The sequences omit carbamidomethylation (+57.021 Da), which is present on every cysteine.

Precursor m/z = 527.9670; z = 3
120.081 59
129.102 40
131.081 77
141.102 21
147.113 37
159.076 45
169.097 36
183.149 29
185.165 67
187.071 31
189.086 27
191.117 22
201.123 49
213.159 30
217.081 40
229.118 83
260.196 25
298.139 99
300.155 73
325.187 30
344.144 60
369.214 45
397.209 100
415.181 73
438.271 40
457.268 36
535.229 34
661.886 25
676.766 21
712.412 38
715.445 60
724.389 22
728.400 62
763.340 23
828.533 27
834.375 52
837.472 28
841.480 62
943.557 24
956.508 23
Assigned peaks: a2 = 131.081, b2 = 159.076, y1-H2O = 129.102, y13++ = 712.412, y1 = 147.113, y2 = 260.196, y12++ = 661.886
Call: SATADTEHVLLAILK
Posterior probability: 90%
Also possible: -
Theoretical neutral mass: 1580.8774 Da | Intensity explained: 16% | Measured neutral mass: 1580.879 Da

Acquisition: Digest: trypsin. Instrument = Orbitrap Exploris 480; fragmentation = HCD.